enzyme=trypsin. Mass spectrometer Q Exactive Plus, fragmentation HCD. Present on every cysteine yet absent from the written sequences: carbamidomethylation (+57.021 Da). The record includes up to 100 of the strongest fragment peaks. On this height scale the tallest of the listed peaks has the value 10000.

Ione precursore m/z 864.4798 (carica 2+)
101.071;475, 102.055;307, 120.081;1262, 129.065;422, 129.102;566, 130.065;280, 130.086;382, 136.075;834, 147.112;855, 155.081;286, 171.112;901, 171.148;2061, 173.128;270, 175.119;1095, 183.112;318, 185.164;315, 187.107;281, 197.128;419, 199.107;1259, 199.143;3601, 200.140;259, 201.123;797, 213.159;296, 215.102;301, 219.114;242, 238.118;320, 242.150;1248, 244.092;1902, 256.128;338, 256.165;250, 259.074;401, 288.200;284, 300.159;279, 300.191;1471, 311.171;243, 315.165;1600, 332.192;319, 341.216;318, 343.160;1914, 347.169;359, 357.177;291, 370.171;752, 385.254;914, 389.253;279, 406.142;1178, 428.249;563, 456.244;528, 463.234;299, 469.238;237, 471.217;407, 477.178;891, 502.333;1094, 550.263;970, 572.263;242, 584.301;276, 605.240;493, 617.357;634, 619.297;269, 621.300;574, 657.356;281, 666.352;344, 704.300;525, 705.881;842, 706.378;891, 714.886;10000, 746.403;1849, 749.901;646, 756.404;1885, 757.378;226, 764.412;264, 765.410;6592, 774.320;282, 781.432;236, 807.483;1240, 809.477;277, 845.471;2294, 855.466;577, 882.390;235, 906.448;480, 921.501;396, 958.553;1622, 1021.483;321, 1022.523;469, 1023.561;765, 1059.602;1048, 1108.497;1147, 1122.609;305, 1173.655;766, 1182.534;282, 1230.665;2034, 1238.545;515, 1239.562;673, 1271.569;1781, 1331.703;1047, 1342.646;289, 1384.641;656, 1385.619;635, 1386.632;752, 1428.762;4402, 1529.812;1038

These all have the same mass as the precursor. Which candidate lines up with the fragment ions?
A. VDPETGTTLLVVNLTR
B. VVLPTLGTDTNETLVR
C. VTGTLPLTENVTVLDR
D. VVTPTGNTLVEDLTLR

The answer is D, VVTPTGNTLVEDLTLR. Matched b and y ions: 3 for A, 5 for B, 3 for C and 17 for D.

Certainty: 99%
Marked peaks: y13 2+ = 714.886; y14 2+ = 765.410; y13 = 1428.762; b2 = 199.143; y7 = 845.471; a2 = 171.148; y11 = 1230.665; y14-H2O 2+ = 756.404; y6 = 746.403; y8 = 958.553; b3 = 300.191; internal TP = 199.107; y1 = 175.119; y4 = 502.333; y9 = 1059.602; y12 = 1331.703; y14 = 1529.812; internal TP-CO = 171.112; y13-NH3 2+ = 706.378; y13-H2O 2+ = 705.881; internal VT = 201.123; internal PTGN = 370.171; y5 = 617.357; prec-H2O 2+ = 855.466; internal NTLV = 428.249; internal PTGNT = 471.217; internal PTG = 256.128; internal PTG-H2O = 238.118; internal VT-H2O = 183.112; internal LV-CO = 185.164; E immonium = 102.055; internal LV = 213.159; internal TPTG = 357.177; y2 = 288.200; y12-H2O 2+ = 657.356; y3 = 389.253; internal PTGNTL = 584.301; internal VT-CO = 173.128
Likely interfering peptide: GADVIYSDVWASMGQK [z=2] - b2 = 129.065; y1 = 147.112; b3 = 244.092; y3 = 332.192; b4 = 343.160; b5 = 456.244; y4 = 463.234; y5 = 550.263; y6 = 621.300; y8 = 906.448; y11 = 1271.569